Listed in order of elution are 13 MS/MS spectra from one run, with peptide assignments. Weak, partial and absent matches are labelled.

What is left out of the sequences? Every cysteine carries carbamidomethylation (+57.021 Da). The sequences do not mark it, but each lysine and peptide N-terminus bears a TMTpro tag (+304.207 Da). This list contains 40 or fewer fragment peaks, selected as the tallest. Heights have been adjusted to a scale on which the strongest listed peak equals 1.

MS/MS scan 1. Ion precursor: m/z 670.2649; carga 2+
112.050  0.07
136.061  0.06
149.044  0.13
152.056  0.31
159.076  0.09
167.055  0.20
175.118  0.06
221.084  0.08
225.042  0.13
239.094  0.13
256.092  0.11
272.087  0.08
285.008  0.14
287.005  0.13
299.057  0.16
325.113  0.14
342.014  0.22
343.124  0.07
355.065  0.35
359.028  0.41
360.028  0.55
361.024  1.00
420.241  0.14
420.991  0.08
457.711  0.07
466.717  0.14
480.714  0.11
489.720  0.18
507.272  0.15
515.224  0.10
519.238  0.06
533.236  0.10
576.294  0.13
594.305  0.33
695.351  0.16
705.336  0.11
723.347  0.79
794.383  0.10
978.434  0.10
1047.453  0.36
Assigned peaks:
m/z 159.076: y2-H2O
m/z 420.241: b1
m/z 507.272: b2
m/z 576.294: b3-H2O
m/z 594.305: b3
m/z 695.351: a4
m/z 705.336: b4-H2O
m/z 723.347: b4
m/z 794.383: b5
m/z 978.434: b7-H3PO4
Ranked matches:
1) DSSEAS[Phospho]DSAS	0.90
2) DSSEASDS[Phospho]AS	0.05
Modified residues: phosphorylation on S6
Protein match: N-alpha-acetyltransferase 10 (Naa10, Q9QY36)
Protein positions: 226-235
Order taken from the database: S6-S10

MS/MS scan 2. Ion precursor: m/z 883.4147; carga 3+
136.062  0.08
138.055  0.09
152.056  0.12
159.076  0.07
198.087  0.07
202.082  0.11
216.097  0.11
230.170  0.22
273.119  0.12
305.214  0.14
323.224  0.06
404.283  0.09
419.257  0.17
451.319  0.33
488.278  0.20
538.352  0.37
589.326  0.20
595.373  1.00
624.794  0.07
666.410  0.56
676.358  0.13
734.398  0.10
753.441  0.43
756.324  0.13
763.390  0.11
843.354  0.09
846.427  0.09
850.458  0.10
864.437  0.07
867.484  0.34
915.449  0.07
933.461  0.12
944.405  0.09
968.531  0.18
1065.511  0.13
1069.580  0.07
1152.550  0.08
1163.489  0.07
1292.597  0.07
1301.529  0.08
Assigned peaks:
m/z 159.076: int. SA
m/z 198.087: int. NT-H2O
m/z 202.082: int. SN
m/z 216.097: int. NT
m/z 273.119: int. GNT
m/z 305.214: tag ion
m/z 419.257: b1
m/z 451.319: y1
m/z 488.278: b2-H3PO4
m/z 538.352: y2
m/z 589.326: b3-H3PO4
m/z 595.373: y3
m/z 666.410: y4
m/z 676.358: b4-H3PO4
m/z 753.441: y5
m/z 756.324: b4-H2O
m/z 763.390: b5-H3PO4
m/z 843.354: b5-H2O
m/z 850.458: y6-NH3
m/z 864.437: b6-H3PO4
m/z 867.484: y6
m/z 944.405: b6-H2O
m/z 968.531: y7
m/z 1065.511: b8-H3PO4
m/z 1069.580: y8
m/z 1152.550: b9-H3PO4
m/z 1163.489: b8
Ranked matches:
1) NS[Phospho]TSSTSNSSAGNTTNSAGSK	0.90
2) NST[Phospho]SSTSNSSAGNTTNSAGSK	0.05
Modified residues: phosphorylation on S2
Protein match: LIM domain-binding protein 2 (Ldb2, O55203)
Protein positions: 262-282
Order taken from the database: S2-N8, S9-N13

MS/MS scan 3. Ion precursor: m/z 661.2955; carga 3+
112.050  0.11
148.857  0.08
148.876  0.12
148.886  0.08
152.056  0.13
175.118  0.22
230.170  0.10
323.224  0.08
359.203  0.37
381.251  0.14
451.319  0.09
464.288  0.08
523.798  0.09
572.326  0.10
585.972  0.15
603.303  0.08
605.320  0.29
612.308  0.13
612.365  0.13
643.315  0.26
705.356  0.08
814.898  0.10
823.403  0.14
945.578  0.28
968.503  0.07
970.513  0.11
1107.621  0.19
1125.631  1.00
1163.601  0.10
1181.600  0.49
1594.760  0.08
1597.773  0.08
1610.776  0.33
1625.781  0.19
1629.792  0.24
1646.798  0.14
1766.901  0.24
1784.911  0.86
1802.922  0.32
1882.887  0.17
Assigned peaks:
m/z 175.118: y1
m/z 359.203: y3
m/z 605.320: b4-H3PO4
m/z 643.315: y7-H3PO4
m/z 1181.600: y12-H3PO4
Ranked matches:
1) SGSS[Phospho]PGLRDGSGT[Phospho]PSR	0.50
2) SGSS[Phospho]PGLRDGS[Phospho]GTPSR	0.15
3) S[Phospho]GSSPGLRDGSGT[Phospho]PSR	0.15
4) SGS[Phospho]SPGLRDGSGT[Phospho]PSR	0.05
Protein match: Serine/arginine repetitive matrix protein 2 (Srrm2, Q8BTI8)
Protein positions: 1397-1412

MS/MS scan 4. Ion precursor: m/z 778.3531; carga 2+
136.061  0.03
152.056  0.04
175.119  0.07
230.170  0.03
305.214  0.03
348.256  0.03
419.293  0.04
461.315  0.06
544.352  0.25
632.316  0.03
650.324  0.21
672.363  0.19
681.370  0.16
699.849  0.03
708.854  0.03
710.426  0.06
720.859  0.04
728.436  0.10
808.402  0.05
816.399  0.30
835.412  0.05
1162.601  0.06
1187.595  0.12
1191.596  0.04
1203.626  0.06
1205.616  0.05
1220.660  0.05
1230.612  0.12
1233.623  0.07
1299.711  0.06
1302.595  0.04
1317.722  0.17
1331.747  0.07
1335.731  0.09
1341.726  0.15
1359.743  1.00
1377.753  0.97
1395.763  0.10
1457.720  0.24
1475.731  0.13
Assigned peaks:
m/z 175.119: y1
m/z 305.214: tag ion
m/z 461.315: b1
m/z 544.352: b2-H3PO4
m/z 632.316: y5-H2O
m/z 650.324: y5
m/z 808.402: b4-H3PO4
m/z 816.399: y7-H3PO4
Ranked matches:
1) RT[Phospho]PS[Phospho]PSYQR	0.90
2) RT[Phospho]PSPS[Phospho]YQR	0.05
Modified residues: phosphorylation on T2 and phosphorylation on S4
Protein match: Zinc finger CCCH domain-containing protein 13 (Zc3h13, E9Q784)
Protein positions: 352-360
Order taken from the database: T2-S4, P5-Q8

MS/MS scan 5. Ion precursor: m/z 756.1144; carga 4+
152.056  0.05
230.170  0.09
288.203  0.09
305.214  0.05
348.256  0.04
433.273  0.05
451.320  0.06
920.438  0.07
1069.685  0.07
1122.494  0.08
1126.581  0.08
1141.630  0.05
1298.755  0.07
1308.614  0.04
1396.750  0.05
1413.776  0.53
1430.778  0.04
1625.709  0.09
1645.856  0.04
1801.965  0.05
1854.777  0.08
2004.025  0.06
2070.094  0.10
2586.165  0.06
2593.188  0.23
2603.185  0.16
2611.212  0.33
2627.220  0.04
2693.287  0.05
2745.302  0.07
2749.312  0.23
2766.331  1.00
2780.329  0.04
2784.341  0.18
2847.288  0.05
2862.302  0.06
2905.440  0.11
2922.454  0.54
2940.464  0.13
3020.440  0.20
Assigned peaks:
m/z 305.214: tag ion
m/z 433.273: b1
m/z 451.320: y1
m/z 920.438: b6
m/z 1069.685: y4
m/z 1122.494: b8
m/z 1298.755: y6
m/z 1396.750: y7-NH3
m/z 1413.776: y7
m/z 1625.709: b12-H3PO4
m/z 1645.856: y9-H3PO4
m/z 1801.965: y10-H3PO4
m/z 1854.777: b14-H3PO4
m/z 2004.025: y12-H3PO4
Ranked matches:
1) QNGSNDSDRYS[Phospho]DNDEGKK	0.85
2) QNGSNDS[Phospho]DRYSDNDEGKK	0.05
Modified residues: phosphorylation on S11
Protein match: Lamina-associated polypeptide 2, isoforms alpha/zeta (Tmpo, Q61033)
Protein positions: 173-190
Order taken from the database: N2-D6, S7-D8, R9-S11, N13-D14, E15-K17

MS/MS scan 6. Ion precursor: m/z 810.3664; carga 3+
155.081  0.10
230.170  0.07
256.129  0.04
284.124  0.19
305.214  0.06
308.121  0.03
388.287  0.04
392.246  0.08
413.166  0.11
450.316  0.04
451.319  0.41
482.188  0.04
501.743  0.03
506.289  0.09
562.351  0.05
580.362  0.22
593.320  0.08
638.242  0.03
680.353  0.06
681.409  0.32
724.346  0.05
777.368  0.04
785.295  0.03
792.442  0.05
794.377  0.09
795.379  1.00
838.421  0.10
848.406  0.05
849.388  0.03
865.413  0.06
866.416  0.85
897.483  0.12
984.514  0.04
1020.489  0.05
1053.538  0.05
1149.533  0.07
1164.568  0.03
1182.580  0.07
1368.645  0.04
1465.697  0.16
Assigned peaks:
m/z 155.081: int. PG
m/z 284.124: int. DAP
m/z 305.214: tag ion
m/z 392.246: b1
m/z 413.166: int. PGEE
m/z 451.319: y1
m/z 506.289: b2
m/z 562.351: y2-H2O
m/z 580.362: y2
m/z 593.320: b3
m/z 680.353: b4
m/z 681.409: y3
m/z 777.368: b5-H2O
m/z 792.442: y4-H2O
m/z 795.379: b5
m/z 838.421: a6
m/z 848.406: b6-H2O
m/z 849.388: b6-NH3
m/z 866.416: b6
m/z 897.483: y5
m/z 984.514: y6
m/z 1020.489: b8
m/z 1053.538: y7-H3PO4
m/z 1149.533: b9
m/z 1182.580: y8-H3PO4
m/z 1368.645: y10-H3PO4
m/z 1465.697: y11-H3PO4
Ranked matches:
1) SNSSDAPGEES[Phospho]SSETEK	0.90
2) SNSSDAPGEESS[Phospho]SETEK	0.05
Modified residues: phosphorylation on S11
Protein match: Nucleolar RNA helicase 2 (Ddx21, Q9JIK5)
Protein positions: 233-249
Order taken from the database: P7-G8, E10-S11, S13-E14

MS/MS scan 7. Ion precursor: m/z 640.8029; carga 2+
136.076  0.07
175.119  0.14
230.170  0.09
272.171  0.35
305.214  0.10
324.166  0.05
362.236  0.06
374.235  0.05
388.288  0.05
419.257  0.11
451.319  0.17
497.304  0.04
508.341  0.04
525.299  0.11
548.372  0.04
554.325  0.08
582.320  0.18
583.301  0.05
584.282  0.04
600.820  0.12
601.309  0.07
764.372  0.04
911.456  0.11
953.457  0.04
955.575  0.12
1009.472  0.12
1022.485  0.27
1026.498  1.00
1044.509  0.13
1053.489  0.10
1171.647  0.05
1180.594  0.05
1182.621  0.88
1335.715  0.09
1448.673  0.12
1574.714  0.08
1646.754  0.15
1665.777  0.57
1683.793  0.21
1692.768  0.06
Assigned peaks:
m/z 136.076: imm Y
m/z 175.119: y1
m/z 272.171: y2
m/z 305.214: tag ion
m/z 419.257: b1
m/z 554.325: a2
m/z 582.320: b2
m/z 601.309: y5-H3PO4
m/z 764.372: y6-H3PO4
m/z 911.456: b5-H3PO4
Ranked matches:
1) NYPYS[Phospho]PR	0.95
Modified residues: phosphorylation on S5
Protein match: BRISC and BRCA1-A complex member 2 (Babam2, Q8K3W0)
Protein positions: 346-352
Order taken from the database: P3-S5

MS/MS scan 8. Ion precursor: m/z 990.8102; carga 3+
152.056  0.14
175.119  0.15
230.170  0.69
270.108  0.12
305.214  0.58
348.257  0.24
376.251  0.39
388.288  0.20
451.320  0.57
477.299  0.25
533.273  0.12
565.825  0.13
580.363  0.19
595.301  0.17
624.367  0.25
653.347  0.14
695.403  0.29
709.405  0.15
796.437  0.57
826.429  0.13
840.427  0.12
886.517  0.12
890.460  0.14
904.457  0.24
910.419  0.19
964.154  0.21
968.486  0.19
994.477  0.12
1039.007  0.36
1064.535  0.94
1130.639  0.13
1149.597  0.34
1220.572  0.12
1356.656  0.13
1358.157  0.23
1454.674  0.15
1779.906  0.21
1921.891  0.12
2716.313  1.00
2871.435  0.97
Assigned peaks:
m/z 270.108: int. PGD
m/z 305.214: tag ion
m/z 348.257: a1
m/z 376.251: b1
m/z 451.320: y1
m/z 477.299: b2
m/z 533.273: y7++
m/z 580.363: y2
m/z 624.367: b3
m/z 653.347: b11-H3PO4++
m/z 695.403: b4
m/z 709.405: y3
m/z 796.437: y4
m/z 840.427: b14-H3PO4++
m/z 904.457: b15-H3PO4++
m/z 968.486: y6
m/z 1039.007: b18-H3PO4++
m/z 1149.597: b9-H3PO4
m/z 1454.674: y10
Ranked matches:
1) ATFAGGS[Phospho]RDGVITCQPGDSEEK	0.99
Modified residues: phosphorylation on S7
Protein match: Protein furry homolog (Fry, E9Q8I9)
Protein positions: 2809-2830
Order taken from the database: G5-I12, T13-Q15, G17-D18

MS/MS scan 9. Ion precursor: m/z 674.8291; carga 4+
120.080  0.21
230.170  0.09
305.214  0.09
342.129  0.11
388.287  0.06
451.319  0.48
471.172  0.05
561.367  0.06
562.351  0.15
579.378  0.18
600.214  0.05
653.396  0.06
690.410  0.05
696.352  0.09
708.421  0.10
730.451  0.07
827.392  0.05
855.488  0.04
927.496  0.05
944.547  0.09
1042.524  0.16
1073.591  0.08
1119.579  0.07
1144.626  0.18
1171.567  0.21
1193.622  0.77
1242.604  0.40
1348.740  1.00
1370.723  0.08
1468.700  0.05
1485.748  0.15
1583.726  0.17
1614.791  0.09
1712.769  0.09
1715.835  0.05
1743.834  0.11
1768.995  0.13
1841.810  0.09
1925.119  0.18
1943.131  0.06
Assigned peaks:
m/z 120.080: imm F
m/z 305.214: tag ion
m/z 342.129: int. PED
m/z 451.319: y1
m/z 471.172: int. PEDE
m/z 561.367: y2-H2O
m/z 562.351: y2-NH3
m/z 579.378: y2
m/z 600.214: int. PEDEE
m/z 690.410: y3-H2O
m/z 708.421: y3
m/z 730.451: b4-H3PO4
m/z 855.488: y4
m/z 927.496: b5
m/z 944.547: b6-H3PO4
m/z 1042.524: b6
m/z 1073.591: b7-H3PO4
m/z 1144.626: b8-H3PO4
m/z 1171.567: b7
m/z 1242.604: b8
m/z 1370.723: b10-H3PO4
m/z 1468.700: b10
m/z 1485.748: b11-H3PO4
m/z 1583.726: b11
m/z 1614.791: b12-H3PO4
m/z 1712.769: b12
m/z 1743.834: b13-H3PO4
m/z 1841.810: b13
Ranked matches:
1) RSS[Phospho]LVDEAPEDEEFEQK	0.60
2) RS[Phospho]SLVDEAPEDEEFEQK	0.35
Protein match: Pericentriolar material 1 protein (Pcm1, Q9R0L6)
Protein positions: 643-659

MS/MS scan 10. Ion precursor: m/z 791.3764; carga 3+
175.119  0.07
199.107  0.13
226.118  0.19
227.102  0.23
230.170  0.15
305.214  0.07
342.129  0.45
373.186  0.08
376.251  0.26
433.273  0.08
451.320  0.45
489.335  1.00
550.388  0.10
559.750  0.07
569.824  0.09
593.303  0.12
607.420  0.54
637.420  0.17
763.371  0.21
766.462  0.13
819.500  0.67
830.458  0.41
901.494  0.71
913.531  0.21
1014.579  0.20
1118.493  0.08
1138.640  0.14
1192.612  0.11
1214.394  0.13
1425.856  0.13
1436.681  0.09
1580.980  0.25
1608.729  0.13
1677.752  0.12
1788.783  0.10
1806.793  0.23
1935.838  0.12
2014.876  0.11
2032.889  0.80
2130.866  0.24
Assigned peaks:
m/z 305.214: tag ion
m/z 433.273: b2
m/z 451.320: y1
m/z 550.388: y2
m/z 569.824: y7++
m/z 593.303: b3
m/z 637.420: y3
m/z 763.371: b5-H3PO4
m/z 766.462: y4
m/z 913.531: y5
m/z 1138.640: y7
Ranked matches:
1) GACST[Phospho]PEM[Oxidation]PQFESVK	0.55
2) GACS[Phospho]TPEM[Oxidation]PQFESVK	0.40
Protein match: Band 4.1-like protein 1 (Epb41l1, Q9Z2H5)
Protein positions: 681-695

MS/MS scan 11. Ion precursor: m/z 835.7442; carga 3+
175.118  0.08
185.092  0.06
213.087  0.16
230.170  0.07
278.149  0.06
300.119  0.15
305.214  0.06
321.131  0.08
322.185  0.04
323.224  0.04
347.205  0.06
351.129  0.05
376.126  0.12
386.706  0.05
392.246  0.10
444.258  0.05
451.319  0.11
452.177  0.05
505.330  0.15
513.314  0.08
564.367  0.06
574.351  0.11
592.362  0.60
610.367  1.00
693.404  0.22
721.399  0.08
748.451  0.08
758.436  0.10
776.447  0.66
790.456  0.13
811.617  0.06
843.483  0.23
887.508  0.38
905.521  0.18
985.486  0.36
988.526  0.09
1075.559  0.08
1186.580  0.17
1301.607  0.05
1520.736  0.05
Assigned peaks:
m/z 175.118: y1
m/z 185.092: int. SP
m/z 213.087: int. PD
m/z 300.119: int. SPD
m/z 305.214: tag ion
m/z 347.205: y6-H3PO4++
m/z 376.126: int. PPT[Phospho]
m/z 392.246: b1
m/z 444.258: y8-H3PO4++
m/z 505.330: b2
m/z 513.314: y4
m/z 564.367: a3
m/z 574.351: b3-H2O
m/z 592.362: b3
m/z 610.367: y5
m/z 693.404: y6-H3PO4
m/z 748.451: a5
m/z 758.436: b5-H2O
m/z 776.447: b5
m/z 790.456: y7-H3PO4
m/z 887.508: y8-H3PO4
m/z 985.486: y8
m/z 988.526: b7
m/z 1075.559: b8
m/z 1520.736: b13
Ranked matches:
1) SLSPSPDSSTAADPPT[Phospho]PPQLR	0.99
Modified residues: phosphorylation on T16
Protein match: Pleckstrin homology domain containing, family A member 5 (Plekha5, E9Q6H8)
Protein positions: 1241-1261
Order taken from the database: P4-S5, P6-D7, S9-D13, P14-T16, P18-L20

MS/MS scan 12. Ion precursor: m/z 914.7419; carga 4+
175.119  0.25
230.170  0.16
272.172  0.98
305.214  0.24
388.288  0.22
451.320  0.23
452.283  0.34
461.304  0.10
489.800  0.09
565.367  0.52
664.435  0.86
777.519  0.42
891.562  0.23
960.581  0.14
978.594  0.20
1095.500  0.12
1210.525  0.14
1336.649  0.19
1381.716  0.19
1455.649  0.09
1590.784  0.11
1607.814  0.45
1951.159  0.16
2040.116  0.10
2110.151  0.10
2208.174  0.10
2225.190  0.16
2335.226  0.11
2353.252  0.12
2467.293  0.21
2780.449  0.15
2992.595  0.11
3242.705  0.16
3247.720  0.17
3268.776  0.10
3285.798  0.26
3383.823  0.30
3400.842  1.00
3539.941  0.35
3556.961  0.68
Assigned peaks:
m/z 175.119: y1
m/z 272.172: y2
m/z 305.214: tag ion
m/z 452.283: b1
m/z 565.367: b2
m/z 664.435: b3
m/z 777.519: b4
m/z 891.562: b5
m/z 960.581: b6-H2O
m/z 978.594: b6
m/z 1381.716: y13-H3PO4
m/z 1607.814: y15-H3PO4
m/z 1951.159: b12
m/z 2040.116: y16-H3PO4
m/z 2225.190: y18-H3PO4
m/z 2353.252: y19-H3PO4
m/z 2467.293: y20-H3PO4
Ranked matches:
1) FIVLNSLNQNAKPEGSEQAELGRLS[Phospho]PR	0.85
2) FIVLNSLNQNAKPEGS[Phospho]EQAELGRLSPR	0.10
Modified residues: phosphorylation on S25
Protein match: B-cell lymphoma 6 protein homolog (Bcl6, P41183)
Protein positions: 381-407
Order taken from the database: L7-K12, P13-S25

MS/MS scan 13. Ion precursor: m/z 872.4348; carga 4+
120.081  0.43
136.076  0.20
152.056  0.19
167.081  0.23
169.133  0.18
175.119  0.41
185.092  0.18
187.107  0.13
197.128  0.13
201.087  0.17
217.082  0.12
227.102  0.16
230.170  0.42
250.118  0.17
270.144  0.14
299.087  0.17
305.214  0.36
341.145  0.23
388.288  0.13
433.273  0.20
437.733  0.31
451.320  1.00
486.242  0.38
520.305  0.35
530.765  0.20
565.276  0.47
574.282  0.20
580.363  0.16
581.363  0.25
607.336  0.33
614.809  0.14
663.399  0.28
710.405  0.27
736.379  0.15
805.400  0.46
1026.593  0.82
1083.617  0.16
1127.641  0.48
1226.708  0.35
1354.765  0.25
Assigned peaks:
m/z 175.119: y1
m/z 270.144: int. PTA
m/z 305.214: tag ion
m/z 520.305: b3
m/z 607.336: b4
m/z 736.379: b5
m/z 805.400: b6-H3PO4
m/z 1026.593: y9
m/z 1127.641: y10
m/z 1226.708: y11
m/z 1354.765: y12
Ranked matches:
1) GSASES[Phospho]PSASVAEATTTDVQVTPTALLQLDR	0.85
Modified residues: phosphorylation on S6
Protein match: Ribosomal L1 domain-containing protein 1 (Rsl1d1, Q8BVY0)
Protein positions: 3-33
Order taken from the database: G1-A3, S6-V19, P23-D30

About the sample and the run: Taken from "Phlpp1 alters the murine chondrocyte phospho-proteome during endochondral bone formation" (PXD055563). Species of origin: Mus musculus. Sample conditions: material: chondrocytes; extract: phosphopeptide enriched (Fe-NTA); fraction: 04. Proteolysis was carried out with trypsin. MS/MS acquired on Orbitrap Fusion Lumos.